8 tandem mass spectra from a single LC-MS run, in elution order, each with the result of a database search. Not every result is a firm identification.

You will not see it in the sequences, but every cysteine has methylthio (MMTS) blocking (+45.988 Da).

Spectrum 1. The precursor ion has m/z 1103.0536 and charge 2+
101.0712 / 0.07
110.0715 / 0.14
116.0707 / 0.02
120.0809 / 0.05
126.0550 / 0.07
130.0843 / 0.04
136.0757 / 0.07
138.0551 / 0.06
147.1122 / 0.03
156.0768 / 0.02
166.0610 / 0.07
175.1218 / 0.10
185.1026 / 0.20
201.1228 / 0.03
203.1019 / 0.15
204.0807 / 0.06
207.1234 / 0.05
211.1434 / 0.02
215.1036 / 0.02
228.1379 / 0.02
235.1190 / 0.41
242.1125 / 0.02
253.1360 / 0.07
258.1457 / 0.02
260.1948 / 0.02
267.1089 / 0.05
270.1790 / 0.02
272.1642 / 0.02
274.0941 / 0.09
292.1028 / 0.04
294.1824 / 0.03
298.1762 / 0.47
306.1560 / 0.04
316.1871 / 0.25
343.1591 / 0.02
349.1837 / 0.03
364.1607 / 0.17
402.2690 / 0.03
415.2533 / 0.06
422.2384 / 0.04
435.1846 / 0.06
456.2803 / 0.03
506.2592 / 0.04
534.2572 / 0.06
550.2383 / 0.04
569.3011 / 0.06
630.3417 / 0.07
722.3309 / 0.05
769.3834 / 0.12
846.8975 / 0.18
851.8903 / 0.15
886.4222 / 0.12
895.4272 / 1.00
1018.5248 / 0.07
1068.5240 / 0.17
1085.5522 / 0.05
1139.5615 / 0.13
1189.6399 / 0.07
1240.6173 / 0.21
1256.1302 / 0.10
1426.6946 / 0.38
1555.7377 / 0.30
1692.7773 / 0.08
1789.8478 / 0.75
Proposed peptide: TTLVPHEWTAGLEGYSLSSR selected as M+1, probability 99%
Chemical formula: C98H150N26O32
Matched intensity: 73%
Precursor neutral mass: 2204.093 Da (M+1 peak)
Matched peaks: [(110.07, "Imm-H"), (136.08, "Imm-Y"), (175.12, "y1"), (201.12, "int SL"), (203.10, "b2"), (207.12, "int PH-28"), (235.12, "int PH"), (267.11, "int HE"), (298.18, "b3-18"), (316.19, "b3"), (349.18, "y3"), (364.16, "int PHE"), (415.25, "b4"), (550.24, "int PHEW"), (769.38, "y7"), (846.90, "y15(2+)"), (886.42, "y16-18(2+)"), (895.43, "y16(2+)"), (1068.52, "y10"), (1139.56, "y11"), (1240.62, "y12"), (1426.69, "y13"), (1555.74, "y14"), (1692.78, "y15"), (1789.85, "y16")]

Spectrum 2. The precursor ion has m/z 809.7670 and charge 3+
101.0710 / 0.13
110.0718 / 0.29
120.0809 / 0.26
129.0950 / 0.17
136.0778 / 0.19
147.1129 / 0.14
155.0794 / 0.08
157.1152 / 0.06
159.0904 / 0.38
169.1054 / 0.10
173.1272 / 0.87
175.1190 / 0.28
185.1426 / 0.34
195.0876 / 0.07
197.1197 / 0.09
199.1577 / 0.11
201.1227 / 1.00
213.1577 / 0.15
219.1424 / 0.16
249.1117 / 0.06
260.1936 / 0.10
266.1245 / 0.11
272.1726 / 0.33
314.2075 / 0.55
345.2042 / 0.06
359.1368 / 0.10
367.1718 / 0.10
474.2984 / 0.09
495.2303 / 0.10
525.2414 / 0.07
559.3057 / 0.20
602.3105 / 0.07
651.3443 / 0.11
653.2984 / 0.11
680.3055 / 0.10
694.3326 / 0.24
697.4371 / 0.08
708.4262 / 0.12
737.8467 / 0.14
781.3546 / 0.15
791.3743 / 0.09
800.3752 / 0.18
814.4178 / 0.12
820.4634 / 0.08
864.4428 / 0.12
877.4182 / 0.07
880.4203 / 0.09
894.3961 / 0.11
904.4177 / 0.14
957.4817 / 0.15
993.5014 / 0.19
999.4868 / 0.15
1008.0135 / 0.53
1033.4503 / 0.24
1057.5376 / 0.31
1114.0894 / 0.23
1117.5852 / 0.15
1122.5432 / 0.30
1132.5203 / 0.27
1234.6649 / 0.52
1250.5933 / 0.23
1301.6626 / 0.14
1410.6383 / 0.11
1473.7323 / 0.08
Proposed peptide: SLLVTASQHQQPSENVFSTLLK, probability 90%
Chemical formula: C107H175N29O35
Matched intensity: 47%
Precursor neutral mass: 2426.279 Da
Matched peaks: [(101.07, "Imm-Q"), (110.07, "Imm-H"), (120.08, "Imm-F"), (147.11, "y1"), (173.13, "a2"), (201.12, "b2"), (213.16, "int LV"), (260.19, "y2"), (266.12, "int QH"), (314.21, "b3"), (708.43, "y6"), (814.42, "y14(2+)"), (957.48, "y17(2+)"), (999.49, "y18-17(2+)"), (1008.01, "y18(2+)"), (1057.54, "y19(2+)"), (1114.09, "y20(2+)"), (1234.66, "y11"), (1473.73, "y13-17")]

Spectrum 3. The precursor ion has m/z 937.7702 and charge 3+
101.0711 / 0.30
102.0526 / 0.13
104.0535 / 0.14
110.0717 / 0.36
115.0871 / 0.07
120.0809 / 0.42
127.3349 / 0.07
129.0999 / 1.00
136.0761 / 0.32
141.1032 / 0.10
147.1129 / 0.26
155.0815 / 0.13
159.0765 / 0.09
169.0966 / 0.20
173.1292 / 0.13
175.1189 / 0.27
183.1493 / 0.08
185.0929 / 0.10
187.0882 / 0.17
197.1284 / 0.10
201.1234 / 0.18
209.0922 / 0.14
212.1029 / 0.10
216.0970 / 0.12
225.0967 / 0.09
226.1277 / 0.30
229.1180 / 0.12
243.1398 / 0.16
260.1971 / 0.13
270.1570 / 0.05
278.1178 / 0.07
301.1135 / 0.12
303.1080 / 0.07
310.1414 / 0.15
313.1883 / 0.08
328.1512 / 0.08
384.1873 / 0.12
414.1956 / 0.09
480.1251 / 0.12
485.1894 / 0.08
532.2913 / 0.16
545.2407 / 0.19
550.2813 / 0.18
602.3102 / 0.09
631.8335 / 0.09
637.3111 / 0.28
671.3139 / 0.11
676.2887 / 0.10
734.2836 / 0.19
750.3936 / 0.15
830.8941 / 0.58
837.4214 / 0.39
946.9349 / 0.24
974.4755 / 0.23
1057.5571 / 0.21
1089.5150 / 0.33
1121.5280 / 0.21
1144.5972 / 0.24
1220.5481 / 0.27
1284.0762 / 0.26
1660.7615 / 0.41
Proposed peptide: KNPATNYETMPTELMDHSLSPFMR selected as M+1, probability 85%
Chemical formula: C121H188N32O39S3
Matched intensity: 42%
Precursor neutral mass: 2810.289 Da (M+1 peak)
Matched peaks: [(104.05, "Imm-M"), (110.07, "Imm-H"), (120.08, "Imm-F"), (136.08, "Imm-Y"), (175.12, "y1"), (328.15, "int PTE"), (384.19, "int NPAT"), (550.28, "y4"), (637.31, "y5"), (676.29, "int PATNYE"), (750.39, "y6"), (830.89, "y14(2+)"), (837.42, "y7"), (946.93, "y16(2+)"), (974.48, "y8"), (1089.52, "y9"), (1220.55, "y10"), (1660.76, "y14")]

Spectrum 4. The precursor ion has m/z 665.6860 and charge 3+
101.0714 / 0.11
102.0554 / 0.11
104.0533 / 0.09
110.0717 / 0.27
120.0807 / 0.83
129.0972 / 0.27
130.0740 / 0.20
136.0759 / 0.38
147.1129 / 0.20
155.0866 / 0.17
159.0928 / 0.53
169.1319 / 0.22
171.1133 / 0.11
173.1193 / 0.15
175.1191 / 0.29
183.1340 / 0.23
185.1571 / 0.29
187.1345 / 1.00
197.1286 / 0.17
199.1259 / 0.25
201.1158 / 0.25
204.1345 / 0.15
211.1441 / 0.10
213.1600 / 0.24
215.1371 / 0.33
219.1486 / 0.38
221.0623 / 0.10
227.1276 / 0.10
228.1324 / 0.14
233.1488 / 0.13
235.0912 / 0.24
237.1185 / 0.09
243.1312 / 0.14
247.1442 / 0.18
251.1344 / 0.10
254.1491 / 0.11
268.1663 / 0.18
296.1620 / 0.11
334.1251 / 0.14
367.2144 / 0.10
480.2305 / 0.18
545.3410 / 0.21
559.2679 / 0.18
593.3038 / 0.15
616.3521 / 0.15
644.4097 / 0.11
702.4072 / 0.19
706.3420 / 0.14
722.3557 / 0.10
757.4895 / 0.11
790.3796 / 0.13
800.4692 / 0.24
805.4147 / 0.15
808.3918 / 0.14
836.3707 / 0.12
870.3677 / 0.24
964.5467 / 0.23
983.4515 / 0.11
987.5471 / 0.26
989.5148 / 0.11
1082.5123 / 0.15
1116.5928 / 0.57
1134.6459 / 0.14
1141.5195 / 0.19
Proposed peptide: HVDQINTPVAIVEMELGK selected as M+2, probability 75%
Precursor neutral mass: 1994.036 Da (M+2 peak)
Matched peaks: [(101.07, "Imm-Q"), (102.06, "Imm-E"), (104.05, "Imm-M"), (110.07, "Imm-H"), (147.11, "y1"), (204.13, "y2"), (593.30, "b5"), (706.34, "y6"), (790.38, "b7-18"), (805.41, "y7"), (808.39, "b7")]

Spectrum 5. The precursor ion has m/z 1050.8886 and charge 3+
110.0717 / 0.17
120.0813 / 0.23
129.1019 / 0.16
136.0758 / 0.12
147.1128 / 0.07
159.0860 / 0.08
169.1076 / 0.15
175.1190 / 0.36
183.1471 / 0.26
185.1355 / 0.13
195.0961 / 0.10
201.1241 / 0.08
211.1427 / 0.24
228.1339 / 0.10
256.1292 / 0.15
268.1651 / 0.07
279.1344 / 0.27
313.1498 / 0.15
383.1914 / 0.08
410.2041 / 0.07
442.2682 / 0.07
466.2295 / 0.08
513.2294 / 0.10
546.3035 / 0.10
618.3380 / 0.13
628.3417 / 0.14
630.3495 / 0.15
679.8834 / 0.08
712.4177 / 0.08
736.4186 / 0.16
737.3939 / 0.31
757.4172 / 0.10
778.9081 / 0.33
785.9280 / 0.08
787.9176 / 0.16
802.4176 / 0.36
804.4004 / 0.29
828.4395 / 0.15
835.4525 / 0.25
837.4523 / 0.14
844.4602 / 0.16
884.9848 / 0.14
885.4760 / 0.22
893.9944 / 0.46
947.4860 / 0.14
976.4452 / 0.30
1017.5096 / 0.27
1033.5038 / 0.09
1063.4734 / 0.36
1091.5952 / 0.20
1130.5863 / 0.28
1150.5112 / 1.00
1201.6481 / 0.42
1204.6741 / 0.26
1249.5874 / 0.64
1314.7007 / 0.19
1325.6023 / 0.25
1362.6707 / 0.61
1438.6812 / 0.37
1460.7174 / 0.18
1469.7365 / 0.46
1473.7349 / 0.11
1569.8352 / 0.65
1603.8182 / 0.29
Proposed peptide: LPPFTRPPANLPAVDTVLVSSGDGESAWVR selected as M+2, probability 99%
Chemical formula: C142H222N38O43
Matched intensity: 58%
Precursor neutral mass: 3149.644 Da (M+2 peak)
Matched peaks: [(120.08, "Imm-F"), (175.12, "y1"), (183.15, "a2"), (201.12, "int TV"), (211.14, "b2"), (228.13, "int NL"), (268.17, "int PAV"), (383.19, "int PAVD"), (546.30, "b10(2+)"), (618.34, "y5"), (712.42, "b6"), (736.42, "b14(2+)"), (804.40, "y7"), (835.45, "b16-18(2+)"), (844.46, "b16(2+)"), (884.98, "b17-18(2+)"), (885.48, "b17-17(2+)"), (893.99, "b17(2+)"), (976.45, "y9"), (1063.47, "y10"), (1091.60, "b10"), (1150.51, "y11"), (1201.65, "b24(2+)"), (1204.67, "b11"), (1249.59, "y12"), (1362.67, "y13"), (1469.74, "y28(2+)"), (1569.84, "b15-17")]

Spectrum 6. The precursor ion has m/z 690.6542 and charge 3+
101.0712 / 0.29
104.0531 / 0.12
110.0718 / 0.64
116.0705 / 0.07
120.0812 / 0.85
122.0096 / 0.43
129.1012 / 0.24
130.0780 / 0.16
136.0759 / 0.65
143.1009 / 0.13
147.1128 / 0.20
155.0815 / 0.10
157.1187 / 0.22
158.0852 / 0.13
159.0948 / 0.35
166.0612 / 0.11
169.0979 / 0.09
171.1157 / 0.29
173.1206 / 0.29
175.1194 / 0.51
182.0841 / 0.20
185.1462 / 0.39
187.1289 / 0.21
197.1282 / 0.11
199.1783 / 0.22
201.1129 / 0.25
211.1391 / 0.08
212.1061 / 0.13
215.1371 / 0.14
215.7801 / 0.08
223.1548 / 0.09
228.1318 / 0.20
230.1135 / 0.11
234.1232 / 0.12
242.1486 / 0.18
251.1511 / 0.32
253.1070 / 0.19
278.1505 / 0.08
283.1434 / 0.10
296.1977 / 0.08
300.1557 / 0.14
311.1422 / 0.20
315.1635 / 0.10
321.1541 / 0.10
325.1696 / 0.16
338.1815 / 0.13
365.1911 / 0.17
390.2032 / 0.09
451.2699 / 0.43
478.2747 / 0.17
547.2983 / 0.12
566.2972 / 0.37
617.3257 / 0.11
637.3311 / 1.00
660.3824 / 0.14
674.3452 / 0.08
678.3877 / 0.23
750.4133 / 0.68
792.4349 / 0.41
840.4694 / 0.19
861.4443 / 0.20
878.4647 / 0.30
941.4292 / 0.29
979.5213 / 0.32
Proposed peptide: IHNLSLNCCTQLADLYR selected as M+1, probability 99%
Chemical formula: C86H141N25O26S4
Matched intensity: 54%
Precursor neutral mass: 2068.941 Da (M+1 peak)
Matched peaks: [(101.07, "Imm-Q"), (110.07, "Imm-H"), (136.08, "Imm-Y"), (175.12, "y1"), (223.15, "a2"), (228.13, "int NL"), (230.11, "int TQ"), (242.15, "int QL"), (251.15, "b2"), (300.16, "int LAD"), (315.16, "int NLS"), (321.15, "y2-17"), (338.18, "y2"), (365.19, "b3"), (451.27, "y3"), (478.27, "b4"), (547.30, "b5-18"), (566.30, "y4"), (637.33, "y5"), (660.38, "b6-18"), (678.39, "b6"), (750.41, "y6"), (792.43, "b7"), (861.44, "y7-17"), (878.46, "y7"), (941.43, "b8"), (979.52, "y8")]

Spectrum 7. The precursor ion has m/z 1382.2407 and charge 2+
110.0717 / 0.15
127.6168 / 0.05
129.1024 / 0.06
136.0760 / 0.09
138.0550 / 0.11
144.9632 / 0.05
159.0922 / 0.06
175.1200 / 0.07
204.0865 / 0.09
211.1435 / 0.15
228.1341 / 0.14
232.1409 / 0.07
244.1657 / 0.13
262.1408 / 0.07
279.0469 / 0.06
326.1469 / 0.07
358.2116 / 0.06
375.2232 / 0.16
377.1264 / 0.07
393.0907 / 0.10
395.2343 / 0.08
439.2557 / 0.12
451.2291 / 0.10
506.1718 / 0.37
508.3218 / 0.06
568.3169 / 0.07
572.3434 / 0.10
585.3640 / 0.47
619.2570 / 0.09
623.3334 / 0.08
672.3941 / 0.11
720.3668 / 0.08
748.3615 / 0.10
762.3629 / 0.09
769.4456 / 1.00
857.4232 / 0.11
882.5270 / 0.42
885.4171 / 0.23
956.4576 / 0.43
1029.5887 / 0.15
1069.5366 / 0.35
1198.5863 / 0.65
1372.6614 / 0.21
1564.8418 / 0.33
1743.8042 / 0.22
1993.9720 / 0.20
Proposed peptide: YIIDGWHAIEPNNPLFLPSPLLDK selected as M+1, probability 90%
Chemical formula: C132H196N30O35
Matched intensity: 66%
Precursor neutral mass: 2762.467 Da (M+1 peak)
Matched peaks: [(110.07, "Imm-H"), (129.10, "y1-18"), (136.08, "Imm-Y"), (159.09, "Imm-W"), (211.14, "int PL"), (262.14, "y2"), (326.15, "int PNN"), (358.21, "int PLF"), (375.22, "y3"), (439.26, "int PLLD"), (451.23, "int HAIE"), (585.36, "y5"), (672.39, "y6"), (720.37, "a6"), (748.36, "b6"), (762.36, "b13(2+)"), (769.45, "y7"), (857.42, "a7"), (882.53, "y8"), (885.42, "b7"), (956.46, "b8"), (1029.59, "y9"), (1069.54, "b9"), (1198.59, "b10")]

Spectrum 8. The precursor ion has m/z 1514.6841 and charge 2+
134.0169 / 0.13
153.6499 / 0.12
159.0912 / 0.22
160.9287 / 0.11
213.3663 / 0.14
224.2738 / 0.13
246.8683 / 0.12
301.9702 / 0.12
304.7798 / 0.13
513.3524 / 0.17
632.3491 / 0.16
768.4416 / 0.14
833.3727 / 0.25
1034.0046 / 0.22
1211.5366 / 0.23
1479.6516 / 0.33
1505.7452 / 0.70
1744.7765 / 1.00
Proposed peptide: EWTSYMGWELPPAPSLDFSPSDSWNK selected as M+1, probability 55%
Precursor neutral mass: 3027.354 Da (M+1 peak)
Matched peaks: [(159.09, "Imm-W"), (833.37, "y7"), (1479.65, "y13")]

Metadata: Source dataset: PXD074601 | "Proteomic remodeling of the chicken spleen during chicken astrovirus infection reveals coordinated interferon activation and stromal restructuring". Taxonomy: Gallus gallus. Conditions of this sample: strain: specific-pathogen-free White Leghorn; material: spleen; time: 4 days post-infection. The digest was prepared with trypsin. Measured on Q Exactive.